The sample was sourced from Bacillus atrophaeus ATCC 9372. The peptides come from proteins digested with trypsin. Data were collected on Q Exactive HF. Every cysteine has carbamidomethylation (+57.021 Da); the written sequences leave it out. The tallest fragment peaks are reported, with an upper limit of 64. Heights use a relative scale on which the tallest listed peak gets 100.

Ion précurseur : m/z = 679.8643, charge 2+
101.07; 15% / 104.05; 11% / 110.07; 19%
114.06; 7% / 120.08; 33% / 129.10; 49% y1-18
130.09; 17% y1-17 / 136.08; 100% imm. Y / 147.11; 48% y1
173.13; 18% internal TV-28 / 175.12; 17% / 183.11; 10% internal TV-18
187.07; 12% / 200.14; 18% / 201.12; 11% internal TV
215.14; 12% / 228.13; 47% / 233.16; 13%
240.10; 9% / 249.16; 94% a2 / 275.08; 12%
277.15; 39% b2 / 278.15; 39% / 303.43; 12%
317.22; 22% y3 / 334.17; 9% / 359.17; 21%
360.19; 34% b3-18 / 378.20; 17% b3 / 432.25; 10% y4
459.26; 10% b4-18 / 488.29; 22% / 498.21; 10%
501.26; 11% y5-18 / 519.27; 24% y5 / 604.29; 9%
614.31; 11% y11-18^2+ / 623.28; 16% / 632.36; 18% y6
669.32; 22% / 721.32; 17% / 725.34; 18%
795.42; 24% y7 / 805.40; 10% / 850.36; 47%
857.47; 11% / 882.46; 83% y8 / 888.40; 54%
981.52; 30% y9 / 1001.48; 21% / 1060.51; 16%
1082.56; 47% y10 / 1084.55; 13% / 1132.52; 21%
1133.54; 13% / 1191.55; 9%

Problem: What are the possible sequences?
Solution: LYTVSYLSDGLK
How sure: 99%
Looks chimeric with: INMIYNLYCR [z=2] - 175.12 (y1), 228.13 (b2), 359.17 (b3), 498.21 (y3), 725.34 (y5), 888.40 (y6), 1001.48 (y7)